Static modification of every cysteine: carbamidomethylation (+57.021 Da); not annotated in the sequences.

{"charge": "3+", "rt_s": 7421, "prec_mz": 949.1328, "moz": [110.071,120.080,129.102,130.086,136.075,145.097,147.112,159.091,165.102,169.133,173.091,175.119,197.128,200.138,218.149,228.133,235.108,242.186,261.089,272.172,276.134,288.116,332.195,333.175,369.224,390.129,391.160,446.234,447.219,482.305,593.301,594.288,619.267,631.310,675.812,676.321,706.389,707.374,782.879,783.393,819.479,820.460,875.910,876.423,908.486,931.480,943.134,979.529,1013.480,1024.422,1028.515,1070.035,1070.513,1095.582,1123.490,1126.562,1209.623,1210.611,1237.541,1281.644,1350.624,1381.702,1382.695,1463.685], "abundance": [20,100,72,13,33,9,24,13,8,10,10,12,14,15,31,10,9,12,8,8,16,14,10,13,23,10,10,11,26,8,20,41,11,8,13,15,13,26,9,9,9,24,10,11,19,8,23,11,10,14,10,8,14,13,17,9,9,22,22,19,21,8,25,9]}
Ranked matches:
1. LKMEEYDDVNLLTADFQLLFNN[Deamidated]AK 75%
2. LKMEEYDDVNLLTADFQLLFN[Deamidated]NAK 25%
Organism: Homo sapiens
Assignments, assuming the first:
- y1, 147.112
- y2, 218.149
- y3, 333.175
- y4, 447.219
- y5, 594.288
- y6, 707.374
- y7, 820.460
- y9, 1095.582
- y10, 1210.611
- y11, 1281.644
- y12, 1382.695
- b2, 242.186
- b5, 631.310
- b8, 1024.422
- b9, 1123.490
- b10, 1237.541
- b10²⁺, 619.267
- b11, 1350.624
- b11²⁺, 675.812
- b12, 1463.685
- b13²⁺, 782.879
- b15²⁺, 875.910
- b17²⁺, 1013.480
- b18²⁺, 1070.035
- b19²⁺, 1126.562
- y1-H2O, 129.102
- y1-NH3, 130.086
- y2-H2O, 200.138
- y8-NH3, 931.480
- precursor-H2O³⁺, 943.134
- int(TA-CO), 145.097
- int(TA), 173.091
- int(NL), 228.133
- int(ME), 261.089
- int(FQ), 276.134
- int(TAD), 288.116
- int(MEE), 390.129
- int(DFQ), 391.160
- Imm-F, 120.080
- Imm-Y, 136.075

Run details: Sample species: Homo sapiens. Experimental condition: strain: Expi293F; material: purified recombinant PBAF complex bound to acetylated nucleosome; treatment: DSS cross-linking with ADP-BeF3. Digestion protease: trypsin. Measured on Q Exactive (HCD).